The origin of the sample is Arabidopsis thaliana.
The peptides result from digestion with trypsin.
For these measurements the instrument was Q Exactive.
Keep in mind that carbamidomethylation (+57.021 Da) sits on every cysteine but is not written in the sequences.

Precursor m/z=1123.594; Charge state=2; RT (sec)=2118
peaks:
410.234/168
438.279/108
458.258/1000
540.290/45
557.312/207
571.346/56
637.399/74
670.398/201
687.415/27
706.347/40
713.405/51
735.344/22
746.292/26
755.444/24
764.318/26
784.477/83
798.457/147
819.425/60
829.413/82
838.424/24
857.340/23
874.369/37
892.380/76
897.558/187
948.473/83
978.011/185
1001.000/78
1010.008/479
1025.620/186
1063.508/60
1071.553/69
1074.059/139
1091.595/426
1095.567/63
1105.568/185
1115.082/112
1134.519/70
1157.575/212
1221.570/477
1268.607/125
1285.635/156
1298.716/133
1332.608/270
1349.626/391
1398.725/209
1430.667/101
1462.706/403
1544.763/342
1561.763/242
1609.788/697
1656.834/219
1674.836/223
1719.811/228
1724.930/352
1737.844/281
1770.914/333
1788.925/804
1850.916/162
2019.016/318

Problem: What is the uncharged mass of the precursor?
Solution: Neutral mass = 2 × (m/z − 1.00728) = 2245.173 Da.

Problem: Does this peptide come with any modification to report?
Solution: Yes, record oxidation on M14.

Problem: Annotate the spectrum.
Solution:
- y4, 458.258
- y5, 571.346
- y7, 819.425
- y8, 948.473
- y9, 1063.508
- y11, 1221.570
- y12, 1349.626
- y13, 1462.706
- y14, 1609.788
- y15, 1737.844
- y16, 1850.916
- y18, 2019.016
- y18++, 1010.008
- y19++, 1074.059
- b6, 637.399
- b7, 784.477
- b8, 897.558
- b9, 1025.620
- b12, 1298.716
- b15++, 838.424
- b16, 1788.925
- b18++, 1001.000
- y11-CH4SO, 1157.575
- y12-CH4SO, 1285.635
- y12-NH3, 1332.608
- y15-H2O, 1719.811
- y18-CH4SO++, 978.011
- b15-H2O++, 829.413
- b16-CH4SO, 1724.930
- b16-H2O, 1770.914
- precursor-CH4SO++, 1091.595
- precursor-NH3++, 1115.082
- PALQF internal, 557.312
- PALQFI internal, 670.398

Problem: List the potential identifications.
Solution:
#1 VKPALQFIQGTDEM(+15.99)TIPDVK (confidence 0.99)

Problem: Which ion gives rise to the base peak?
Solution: Peak at m/z 458.258, assigned y4: the last 4 residues (PDVK), charge 1+.